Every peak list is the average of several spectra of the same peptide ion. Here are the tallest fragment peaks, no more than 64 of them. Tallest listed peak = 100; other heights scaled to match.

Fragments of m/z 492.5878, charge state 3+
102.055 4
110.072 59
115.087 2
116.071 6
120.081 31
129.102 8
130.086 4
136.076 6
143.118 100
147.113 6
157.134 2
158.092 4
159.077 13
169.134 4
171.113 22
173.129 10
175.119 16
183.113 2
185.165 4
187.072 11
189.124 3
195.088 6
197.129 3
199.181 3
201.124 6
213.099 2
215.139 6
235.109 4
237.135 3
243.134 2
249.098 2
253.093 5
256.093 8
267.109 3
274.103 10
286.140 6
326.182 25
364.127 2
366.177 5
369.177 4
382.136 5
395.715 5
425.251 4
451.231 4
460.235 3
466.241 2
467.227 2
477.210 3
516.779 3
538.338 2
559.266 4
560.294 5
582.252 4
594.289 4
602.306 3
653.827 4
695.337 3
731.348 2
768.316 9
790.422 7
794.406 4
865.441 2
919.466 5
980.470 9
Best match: GLDASIEHDIVHGL
Probability: 0.99
Mods: none
Protein: Glutamine--fructose-6-phosphate aminotransferase [isomerizing] (glmS, P17169)
Taxon: Escherichia coli
Residues whose order the peaks leave open: G1-L2, H8-D9, G13-L14
Annotation: {"y2 +GL": 189.124, "y3 +H": 326.182, "y4 +V": 425.251, "y5 +I": 538.338, "y7 +HD": 790.422, "y7 2+": 395.715, "y8 +E": 919.466, "y8 2+": 460.235, "y9 2+ +I": 516.779, "y10 2+ +S": 560.294, "b2 +GL": 171.113, "b3 +D": 286.140, "y8-H2O 2+": 451.231, "a2": 143.118, "AS internal": 159.077, "SI-CO internal": 173.129, "SI-H2O internal": 183.113, "DA internal": 187.072, "HG internal": 195.088, "SI internal": 201.124, "IE-CO internal": 215.139, "VH internal": 237.135, "IE internal": 243.134, "EH-H2O internal": 249.098, "HD internal": 253.093, "DAS-H2O internal": 256.093, "EH internal": 267.109, "DAS internal": 274.103, "EHD-H2O internal": 364.127, "HDI internal": 366.177, "EHD internal": 382.136, "SIEH internal": 467.227, "immonium E": 102.055, "immonium H": 110.072}

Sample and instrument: The analysed material came from Escherichia coli. Precursors were fragmented using HCD.